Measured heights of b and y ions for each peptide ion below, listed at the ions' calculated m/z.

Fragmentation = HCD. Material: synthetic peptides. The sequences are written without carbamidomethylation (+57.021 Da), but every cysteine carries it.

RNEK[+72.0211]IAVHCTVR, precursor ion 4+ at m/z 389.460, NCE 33
175.1190 [488] y1
271.1513 [389] b2
274.1874 [102] y2
300.6586 [41] b4^2
375.2350 [310] y3
400.1939 [1000] b3
600.3100 [420] b4
713.3940 [19] b5

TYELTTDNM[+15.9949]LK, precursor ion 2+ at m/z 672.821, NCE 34
147.1128 [627] y1
265.1183 [1000] b2
394.1609 [440] b3
521.2752 [170] y4
636.3021 [219] y5
737.3498 [469] y6
838.3975 [756] y7
951.4816 [436] y8
1080.5242 [335] y9

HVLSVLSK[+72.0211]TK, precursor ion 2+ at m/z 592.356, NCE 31
147.1128 [140] y1
237.1346 [1000] b2
248.1605 [126] y2
350.2187 [142] b3
437.2507 [40] b4
448.2766 [79] y3
468.7793 [2] b8^2
519.3031 [34] b9^2
535.3086 [161] y4
536.3191 [73] b5
648.3926 [112] y5
649.4032 [91] b6
736.4352 [17] b7
747.4611 [52] y6
834.4931 [260] y7
936.5513 [7] b8
947.5771 [857] y8
1037.5990 [3] b9
1046.6456 [186] y9

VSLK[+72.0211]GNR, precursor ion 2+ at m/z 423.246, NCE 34
175.1190 [217] y1
187.1077 [149] b2
273.6534 [81] y4^2
289.1619 [32] y2
330.1954 [86] y5^2
346.1833 [538] y3
373.7114 [19] y6^2
546.2994 [760] y4
659.3835 [608] y5
746.4155 [1000] y6

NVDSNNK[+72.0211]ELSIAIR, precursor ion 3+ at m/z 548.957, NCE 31
175.1190 [580] y1
214.1186 [451] b2
288.2030 [240] y2
329.1456 [90] b3
359.2401 [443] y3
401.2451 [47] y7^2
416.1776 [44] b4
422.6934 [63] b7^2
472.3242 [312] y4
487.2147 [8] b8^2
530.2205 [368] b5
559.3562 [1000] y5
644.2634 [60] b6
672.4403 [679] y6
679.3333 [6] b12^2
716.3755 [67] y12^2
765.9097 [7] y13^2
801.4828 [500] y7
844.3795 [117] b7
973.4221 [23] b8
1001.5990 [46] y8
1316.7168 [5] y11

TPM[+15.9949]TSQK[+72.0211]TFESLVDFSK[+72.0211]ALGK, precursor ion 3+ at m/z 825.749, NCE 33
147.1128 [176] y1
199.1077 [54] b2
204.1343 [472] y2
317.2183 [265] y3
346.1431 [262] b3
388.2554 [288] y4
411.7396 [25] y7^2
431.7024 [183] b7^2
447.1908 [139] b4
482.2262 [193] b8^2
534.2228 [66] b5
555.7604 [67] b9^2
588.3715 [172] y5
620.2817 [105] b10^2
662.2814 [166] b6
663.7977 [97] b11^2
675.4036 [300] y6
822.4720 [356] y7
862.3975 [325] b7
937.4989 [1000] y8
963.4452 [369] b8
1036.5674 [886] y9
1110.5135 [133] b9
1149.6514 [126] y10
1236.6835 [237] y11
1239.5562 [82] b10
1326.5883 [102] b11
1365.7261 [77] y12
1439.6722 [24] b12
1512.7944 [45] y13

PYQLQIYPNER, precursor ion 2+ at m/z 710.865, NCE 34
175.1190 [365] y1
261.1234 [541] b2
304.1616 [47] y2
389.1819 [934] b3
418.2045 [28] y3
502.2660 [191] b4
515.2573 [677] y4
630.3246 [107] b5
678.3206 [872] y5
743.4086 [54] b6
791.4046 [706] y6
919.4632 [934] y7
1032.5472 [1000] y8
1160.6058 [550] y9
1323.6692 [244] y10

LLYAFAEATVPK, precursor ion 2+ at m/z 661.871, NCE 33
147.1128 [251] y1
227.1754 [909] b2
244.1656 [1000] y2
343.2340 [118] y3
390.2387 [271] b3
444.2816 [102] y4
461.2758 [46] b4
467.2556 [39] y9^2
515.3188 [176] y5
644.3614 [244] y6
715.3985 [440] y7
862.4669 [552] y8
933.5040 [552] y9
1096.5674 [474] y10
1209.6514 [54] y11

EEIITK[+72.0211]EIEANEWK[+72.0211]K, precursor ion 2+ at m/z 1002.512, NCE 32
147.1128 [190] y1
259.0925 [939] b2
347.2289 [740] y2
372.1765 [1000] b3
533.3082 [286] y3
579.3004 [161] b9^2
586.3083 [410] b5
662.3508 [167] y4
671.8405 [28] b11^2
736.3618 [102] b12^2
776.3937 [231] y5
847.4308 [197] y6
915.4670 [240] b7
976.4734 [625] y7
1028.5510 [49] b8
1089.5575 [379] y8
1157.5936 [107] b9
1218.6001 [596] y9
1519.7639 [448] y11
1632.8479 [45] y12
1745.9320 [21] y13